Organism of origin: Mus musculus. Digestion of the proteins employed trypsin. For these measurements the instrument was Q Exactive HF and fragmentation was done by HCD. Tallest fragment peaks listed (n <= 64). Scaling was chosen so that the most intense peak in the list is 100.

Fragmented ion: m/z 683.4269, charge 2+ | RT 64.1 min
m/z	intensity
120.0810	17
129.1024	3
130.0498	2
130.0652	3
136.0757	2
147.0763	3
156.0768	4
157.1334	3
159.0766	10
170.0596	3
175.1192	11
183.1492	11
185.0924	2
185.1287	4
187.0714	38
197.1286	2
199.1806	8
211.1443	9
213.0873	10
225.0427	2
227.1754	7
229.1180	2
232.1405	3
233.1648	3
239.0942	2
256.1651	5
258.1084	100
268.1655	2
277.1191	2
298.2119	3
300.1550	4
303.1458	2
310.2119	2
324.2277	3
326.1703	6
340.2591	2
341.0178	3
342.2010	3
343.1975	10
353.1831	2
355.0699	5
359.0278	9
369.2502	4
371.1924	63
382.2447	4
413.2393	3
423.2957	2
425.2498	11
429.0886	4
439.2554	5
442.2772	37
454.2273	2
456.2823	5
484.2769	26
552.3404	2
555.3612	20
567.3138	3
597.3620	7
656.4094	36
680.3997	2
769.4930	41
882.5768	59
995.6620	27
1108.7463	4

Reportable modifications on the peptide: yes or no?
No modification to report.

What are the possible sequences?
DAALIILTLPIGR - 0.99

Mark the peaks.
[(258.1084, "b3"), (371.1924, "b4"), (882.5768, "y8"), (769.4930, "y7"), (187.0714, "b2"), (442.2772, "y4"), (656.4094, "y6"), (995.6620, "y9"), (484.2769, "b5"), (555.3612, "y5"), (425.2498, "y4-NH3"), (183.1492, "int LP-CO"), (175.1192, "y1"), (159.0766, "a2"), (343.1975, "a4"), (211.1443, "int LP"), (199.1806, "int LI-CO"), (227.1754, "int LI"), (597.3620, "b6"), (256.1651, "int AAL"), (456.2823, "a5"), (185.1287, "int AL"), (1108.7463, "y10"), (369.2502, "int AALI"), (157.1334, "int AL-CO"), (232.1405, "y2"), (298.2119, "int ALI"), (324.2277, "int LPI"), (340.2591, "int LII"), (353.1831, "b4-H2O"), (268.1655, "int PIG")]

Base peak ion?
Assignment for m/z 258.1084: b3, i.e. the first 3 residues (DAA), charge 1+.

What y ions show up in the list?
y1, y2, y4, y5, y6, y7, y8, y9 and y10.